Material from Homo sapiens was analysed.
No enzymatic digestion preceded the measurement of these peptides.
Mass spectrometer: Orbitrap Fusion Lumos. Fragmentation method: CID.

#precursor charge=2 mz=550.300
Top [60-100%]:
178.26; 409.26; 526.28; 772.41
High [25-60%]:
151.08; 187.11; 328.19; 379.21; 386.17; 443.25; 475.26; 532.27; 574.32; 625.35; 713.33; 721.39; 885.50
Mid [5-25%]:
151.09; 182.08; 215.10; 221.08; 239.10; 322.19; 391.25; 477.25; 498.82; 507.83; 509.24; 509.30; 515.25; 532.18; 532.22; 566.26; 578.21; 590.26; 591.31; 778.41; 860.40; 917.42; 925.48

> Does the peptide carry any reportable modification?
No, nothing to report.

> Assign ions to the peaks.
322.19 [y2] | 379.21 [y3] | 526.28 [y4] | 625.35 [y5] | 772.41 [y6] | 885.50 [y7] | 443.25 [y7++] | 215.10 [b2] | 328.19 [b3] | 475.26 [b4] | 574.32 [b5] | 721.39 [b6] | 778.41 [b7] | 925.48 [b8] | 187.11 [a2]

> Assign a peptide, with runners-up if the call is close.
DVIFVFGFR (99%)
Likely co-fragmented peptide: YVM[+15.9949]VGFFGY, charge 2, m/z 549.75; its peaks: 182.08 [y1] | 239.10 [y2] | 386.17 [y3] | 509.24 [b4] | 566.26 [b5] | 590.26 [y5] | 713.33 [b6] | 860.40 [b7] | 917.42 [b8]